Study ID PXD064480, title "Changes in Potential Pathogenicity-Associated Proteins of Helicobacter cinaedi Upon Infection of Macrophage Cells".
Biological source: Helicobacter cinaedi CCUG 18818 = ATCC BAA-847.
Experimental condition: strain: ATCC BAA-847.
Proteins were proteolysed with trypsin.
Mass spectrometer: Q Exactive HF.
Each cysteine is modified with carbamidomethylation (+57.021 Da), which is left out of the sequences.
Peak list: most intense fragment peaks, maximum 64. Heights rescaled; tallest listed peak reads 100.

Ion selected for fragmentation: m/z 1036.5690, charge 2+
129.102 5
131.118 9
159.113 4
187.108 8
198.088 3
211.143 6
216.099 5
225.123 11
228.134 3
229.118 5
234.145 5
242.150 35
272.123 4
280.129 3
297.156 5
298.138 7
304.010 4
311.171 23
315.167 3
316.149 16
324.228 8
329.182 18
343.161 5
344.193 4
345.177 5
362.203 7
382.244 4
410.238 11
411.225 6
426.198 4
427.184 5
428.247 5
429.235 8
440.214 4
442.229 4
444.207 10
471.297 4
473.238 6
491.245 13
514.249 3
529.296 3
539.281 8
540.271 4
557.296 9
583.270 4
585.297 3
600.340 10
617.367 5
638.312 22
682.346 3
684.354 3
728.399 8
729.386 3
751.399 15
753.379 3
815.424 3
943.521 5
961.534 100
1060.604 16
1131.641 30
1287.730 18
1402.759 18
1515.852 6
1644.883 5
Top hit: IQSVEIN[Deamidated]GVAVPLLFEQSK (very high)
Monoisotopic mass: 2071.1201 Da
Explained intensity: 89%
Backbone bonds with an ion: 14 of 18
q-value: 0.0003
Observed mass: 2071.123 Da
Stretches of unproven order: I1-Q2, G8-V9, P12-L13, S18-K19
Peaks accounted for:
129.10  y(1)-H2O
159.11  SV-CO internal
187.11  SV internal
198.09  QS-H2O internal
211.14  PL internal
216.10  QS internal
225.12  b(2)-NH3
228.13  GVA internal
229.12  VE internal
234.15  y(2)
242.15  b(2)
272.12  N[Deamidated]GV internal
297.16  QSV-H2O internal
298.14  SVE-H2O internal
311.17  b(3)-H2O
315.17  QSV internal
316.15  SVE internal
324.23  PLL internal
329.18  b(3)
343.16  N[Deamidated]GVA internal
344.19  y(3)-H2O
345.18  y(3)-NH3
362.20  y(3)
410.24  b(4)-H2O
411.23  b(4)-NH3
428.25  b(4)
429.24  SVEI internal
444.21  QSVE internal
471.30  PLLF internal
473.24  y(4)-H2O
491.25  y(4)
529.30  a(5)
539.28  b(5)-H2O
540.27  b(5)-NH3
557.30  b(5)
600.34  PLLFE internal
638.31  y(5)
728.40  PLLFEQ internal
751.40  y(6)
943.52  y(8)-H2O
961.53  y(8)
1060.60  y(9)
1131.64  y(10)
1287.73  y(12)
1402.76  y(13)
1515.85  y(14)
1644.88  y(15)